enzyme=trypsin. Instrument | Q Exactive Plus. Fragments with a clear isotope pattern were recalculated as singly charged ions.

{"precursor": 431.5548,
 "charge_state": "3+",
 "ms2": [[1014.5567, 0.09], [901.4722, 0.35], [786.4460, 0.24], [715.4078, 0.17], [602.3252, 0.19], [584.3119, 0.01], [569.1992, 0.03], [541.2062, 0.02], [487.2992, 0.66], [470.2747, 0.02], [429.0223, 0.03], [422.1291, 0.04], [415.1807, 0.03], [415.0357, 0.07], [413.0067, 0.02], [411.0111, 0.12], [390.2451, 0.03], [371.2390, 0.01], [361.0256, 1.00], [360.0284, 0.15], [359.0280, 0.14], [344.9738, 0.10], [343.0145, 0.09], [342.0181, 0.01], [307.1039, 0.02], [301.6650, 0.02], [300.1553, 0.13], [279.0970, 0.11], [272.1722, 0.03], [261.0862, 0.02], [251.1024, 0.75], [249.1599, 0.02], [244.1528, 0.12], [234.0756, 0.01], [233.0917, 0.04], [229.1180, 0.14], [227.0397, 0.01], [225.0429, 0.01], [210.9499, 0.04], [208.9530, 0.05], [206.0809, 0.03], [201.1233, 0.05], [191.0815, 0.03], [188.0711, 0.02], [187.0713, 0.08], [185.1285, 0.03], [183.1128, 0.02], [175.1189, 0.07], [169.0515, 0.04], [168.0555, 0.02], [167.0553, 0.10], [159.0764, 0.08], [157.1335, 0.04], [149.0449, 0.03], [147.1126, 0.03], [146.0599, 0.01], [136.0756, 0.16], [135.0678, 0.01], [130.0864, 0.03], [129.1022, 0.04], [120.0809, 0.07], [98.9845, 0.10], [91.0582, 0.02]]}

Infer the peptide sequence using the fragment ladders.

Neutral precursor mass: 1291.643 Da, from m/z 431.5548 at charge 3+.

From a start of water plus a proton (19.018), the y ions read from the C-terminal end:
y1 175.1189: +156.1011 = R
y3 390.2451: +215.1262 = perhaps K + S (order unknown)
y4 487.2992: +97.0541 = P
y5 602.3252: +115.0260 = D
y6 715.4078: +113.0826 = L/I
y7 786.4460: +71.0382 = A
y8 901.4722: +115.0262 = D
y9 1014.5567: +113.0845 = L/I
From the last y ion to the whole peptide (MH+): 278.09 = perhaps D + Y, or F + M, or M + M(+15.99) (order unknown)

Partial sequence: <gap 278.09>LDALDP<gap 215.1262>R. L stands for leucine or isoleucine, which have the same mass.

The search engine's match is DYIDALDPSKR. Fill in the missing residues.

278.09: DY, 278.090 by calculation
215.1262: SK, 215.127 by calculation
Peptide mass: 1291.641 Da (calculated).

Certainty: 99%
Peak assignments: 136.08 = imm Y | 157.13 = internal AL-CO | 159.08 = internal DA-CO | 175.12 = y1 | 185.13 = internal AL | 187.07 = internal DA | 201.12 = internal ID-CO | 229.12 = internal ID | 244.15 = y4^2+ | 251.10 = a2 | 261.09 = b2-H2O | 279.10 = b2 | 300.16 = internal IDA | 301.67 = y5^2+ | 390.25 = y3 | 415.18 = internal DALD | 470.27 = y4-NH3 | 487.30 = y4 | 584.31 = y5-H2O | 602.33 = y5 | 715.41 = y6 | 786.45 = y7 | 901.47 = y8 | 1014.56 = y9